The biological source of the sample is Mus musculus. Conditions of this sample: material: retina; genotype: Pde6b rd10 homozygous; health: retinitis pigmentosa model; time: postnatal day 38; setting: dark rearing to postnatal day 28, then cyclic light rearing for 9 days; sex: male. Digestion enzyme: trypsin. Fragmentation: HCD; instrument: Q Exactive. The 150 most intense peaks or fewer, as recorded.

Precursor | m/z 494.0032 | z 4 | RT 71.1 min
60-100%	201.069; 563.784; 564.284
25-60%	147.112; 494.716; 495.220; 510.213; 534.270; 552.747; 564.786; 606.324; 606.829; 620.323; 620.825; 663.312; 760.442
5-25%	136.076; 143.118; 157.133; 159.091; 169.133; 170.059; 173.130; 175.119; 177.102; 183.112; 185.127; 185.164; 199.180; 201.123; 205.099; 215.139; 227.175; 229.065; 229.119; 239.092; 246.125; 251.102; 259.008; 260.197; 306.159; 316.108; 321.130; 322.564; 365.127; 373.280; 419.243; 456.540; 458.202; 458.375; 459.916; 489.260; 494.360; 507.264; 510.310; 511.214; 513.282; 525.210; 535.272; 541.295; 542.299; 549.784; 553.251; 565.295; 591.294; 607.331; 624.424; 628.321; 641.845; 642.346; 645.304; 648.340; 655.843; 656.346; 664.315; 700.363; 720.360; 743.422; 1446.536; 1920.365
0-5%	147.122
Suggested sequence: [+57.0215]-ARVEVERDNLAEDIMR
Reliability: low
Lower-ranked matches: ARVE[+57.0215]VERDNLAEDIMR (very low)
Localization is not certain.
Fragment annotation, assuming the first: y1 (175.119) | y2 (306.159) | y3 (419.243) | b4 (513.282) | y4 (534.270) | y4 isotope (535.272) | b9^2+ (563.784) | b9^2+ isotope (564.284) | b9^2+ 2nd isotope (564.786) | b10^2+ (620.323) | b10^2+ isotope (620.825) | y5-H2O (645.304) | b11^2+ (655.843) | b11^2+ isotope (656.346) | y5 (663.312) | y5 isotope (664.315) | b12^2+ (720.360)